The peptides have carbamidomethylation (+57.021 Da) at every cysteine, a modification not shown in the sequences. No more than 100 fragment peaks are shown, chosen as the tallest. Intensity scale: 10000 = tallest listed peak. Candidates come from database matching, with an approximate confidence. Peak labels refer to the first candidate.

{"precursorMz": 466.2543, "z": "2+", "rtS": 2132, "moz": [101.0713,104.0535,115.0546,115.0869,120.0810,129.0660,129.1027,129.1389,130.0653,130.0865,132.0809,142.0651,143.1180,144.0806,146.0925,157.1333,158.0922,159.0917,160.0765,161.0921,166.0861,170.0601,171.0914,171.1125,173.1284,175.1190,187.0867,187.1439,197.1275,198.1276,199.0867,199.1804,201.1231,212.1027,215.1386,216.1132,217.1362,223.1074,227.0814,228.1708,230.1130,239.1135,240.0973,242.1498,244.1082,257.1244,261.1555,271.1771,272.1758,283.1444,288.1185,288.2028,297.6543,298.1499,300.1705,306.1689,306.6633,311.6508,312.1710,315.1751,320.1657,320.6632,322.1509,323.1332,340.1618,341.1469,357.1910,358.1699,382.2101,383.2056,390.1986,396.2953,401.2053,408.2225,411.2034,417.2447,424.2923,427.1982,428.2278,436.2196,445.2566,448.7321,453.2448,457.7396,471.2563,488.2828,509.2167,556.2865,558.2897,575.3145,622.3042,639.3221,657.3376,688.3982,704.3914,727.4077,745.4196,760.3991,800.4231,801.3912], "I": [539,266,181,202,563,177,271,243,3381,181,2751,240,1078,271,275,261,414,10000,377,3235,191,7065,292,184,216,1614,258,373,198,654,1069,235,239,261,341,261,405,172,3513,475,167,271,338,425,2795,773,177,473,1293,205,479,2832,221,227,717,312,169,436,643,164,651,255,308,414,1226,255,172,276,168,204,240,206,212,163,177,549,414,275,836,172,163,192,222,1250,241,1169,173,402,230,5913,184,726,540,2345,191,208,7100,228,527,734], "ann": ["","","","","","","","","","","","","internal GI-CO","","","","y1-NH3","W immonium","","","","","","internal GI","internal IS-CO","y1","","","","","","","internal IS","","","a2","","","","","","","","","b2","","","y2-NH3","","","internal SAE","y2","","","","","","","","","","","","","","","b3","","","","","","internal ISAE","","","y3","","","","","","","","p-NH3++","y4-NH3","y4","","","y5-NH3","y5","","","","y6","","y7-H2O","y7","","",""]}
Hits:
1. WGISAEIR 99%
Modifications: none
Formula: C42H66N12O12
Calculated mass: 930.4923 Da
Precursor mass error: +1.9 ppm
Explained intensity: 47%
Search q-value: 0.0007
Order not fixed by the main ion series: none

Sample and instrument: The enzyme used for digestion was trypsin. The measurements used Q Exactive HF as the mass spectrometer and HCD for fragmentation.